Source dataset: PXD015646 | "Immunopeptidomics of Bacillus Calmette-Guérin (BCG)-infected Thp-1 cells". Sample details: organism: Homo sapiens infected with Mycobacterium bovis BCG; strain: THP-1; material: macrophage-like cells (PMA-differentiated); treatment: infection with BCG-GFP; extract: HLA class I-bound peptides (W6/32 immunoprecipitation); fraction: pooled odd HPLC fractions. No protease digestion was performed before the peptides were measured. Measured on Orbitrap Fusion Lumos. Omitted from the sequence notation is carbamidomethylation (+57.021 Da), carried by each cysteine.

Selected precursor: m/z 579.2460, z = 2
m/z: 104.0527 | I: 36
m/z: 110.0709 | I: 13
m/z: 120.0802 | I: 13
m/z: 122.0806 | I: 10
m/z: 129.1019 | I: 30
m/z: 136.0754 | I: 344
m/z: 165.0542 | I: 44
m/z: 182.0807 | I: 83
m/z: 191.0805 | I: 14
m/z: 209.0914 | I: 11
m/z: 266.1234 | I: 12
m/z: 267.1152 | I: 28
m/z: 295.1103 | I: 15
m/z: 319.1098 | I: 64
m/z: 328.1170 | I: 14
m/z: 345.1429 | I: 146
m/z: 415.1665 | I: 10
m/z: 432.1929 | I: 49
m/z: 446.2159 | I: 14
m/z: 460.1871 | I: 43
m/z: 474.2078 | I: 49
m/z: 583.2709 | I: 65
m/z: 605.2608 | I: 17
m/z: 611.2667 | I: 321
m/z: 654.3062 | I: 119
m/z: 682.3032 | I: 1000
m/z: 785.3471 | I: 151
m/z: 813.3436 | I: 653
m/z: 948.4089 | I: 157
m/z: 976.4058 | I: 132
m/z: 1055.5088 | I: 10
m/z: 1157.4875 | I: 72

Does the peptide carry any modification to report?
Yes, the peptide carries cyclisation to pyroglutamate on the N-terminus.

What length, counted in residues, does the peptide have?
A total of 9 residues.

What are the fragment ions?
182.08,y1+ +Y
345.14,y2+ +Y
209.09,b2+ +[-17.0265]-QP
474.21,b4+ +HQ
611.27,b5+ +H
682.30,b6+ +A
813.34,b7+ +M
976.41,b8+ +Y
191.08,b2-H2O+
446.22,a4+
583.27,a5+
654.31,a6+
785.35,a7+
948.41,a8+
266.12,int(HQ)
267.12,int(MY-CO)
295.11,int(MY)
104.05,immonium M
110.07,immonium H
136.08,immonium Y

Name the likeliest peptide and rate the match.
[-17.0265]-QPHQHAMYY (prob. 0.99)

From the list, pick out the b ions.
b2, b4, b5, b6, b7 and b8.

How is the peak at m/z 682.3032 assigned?
You are looking at b6+ at m/z 682.3032, which corresponds to the first 6 residues (QPHQHA), charge 1+.